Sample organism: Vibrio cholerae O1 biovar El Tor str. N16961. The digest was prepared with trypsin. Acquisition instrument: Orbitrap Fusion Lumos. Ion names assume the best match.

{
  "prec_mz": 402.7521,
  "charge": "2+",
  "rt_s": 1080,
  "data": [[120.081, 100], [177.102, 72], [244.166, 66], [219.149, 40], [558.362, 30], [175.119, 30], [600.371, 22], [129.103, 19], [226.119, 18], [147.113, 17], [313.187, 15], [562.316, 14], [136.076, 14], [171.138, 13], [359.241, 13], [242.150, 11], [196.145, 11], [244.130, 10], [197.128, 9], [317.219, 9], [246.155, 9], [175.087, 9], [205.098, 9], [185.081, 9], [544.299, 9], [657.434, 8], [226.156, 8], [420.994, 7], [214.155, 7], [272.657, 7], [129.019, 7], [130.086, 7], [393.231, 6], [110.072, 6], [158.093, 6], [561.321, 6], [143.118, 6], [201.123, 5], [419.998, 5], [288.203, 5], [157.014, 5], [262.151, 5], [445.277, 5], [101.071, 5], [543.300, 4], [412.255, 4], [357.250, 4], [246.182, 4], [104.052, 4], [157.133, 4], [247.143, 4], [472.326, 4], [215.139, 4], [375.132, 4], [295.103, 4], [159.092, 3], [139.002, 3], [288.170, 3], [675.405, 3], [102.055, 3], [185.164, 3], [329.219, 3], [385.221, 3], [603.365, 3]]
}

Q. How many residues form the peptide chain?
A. Peptide length = 7 residues.

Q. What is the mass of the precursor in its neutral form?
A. Using (m/z − 1.00728) × 2, the mass is 803.490 Da.

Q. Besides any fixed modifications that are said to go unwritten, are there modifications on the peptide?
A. Nope.

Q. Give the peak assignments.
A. y1 +K at 147.113, y2 +V at 246.182, y3 +A at 317.219, y4 +Q at 445.277, y5 +L at 558.362, y6 +V at 657.434, y6^2 at 329.219, b2 +FV at 247.143, y1-H2O at 129.103, y1-NH3 at 130.086, a2 at 219.149, LQA internal at 313.187, VLQA internal at 412.255, imm Q at 101.071, imm F at 120.081

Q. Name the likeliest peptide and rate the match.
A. FVLQAVK (confident)

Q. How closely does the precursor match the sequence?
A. The error is -1.1 ppm, given a calculated m/z of 402.7525.

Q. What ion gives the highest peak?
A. That peak, m/z 120.081, is imm F: the immonium ion of phenylalanine.

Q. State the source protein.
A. Uncharacterized protein (VC_A0729, Q9KLL4), residues 100 to 106.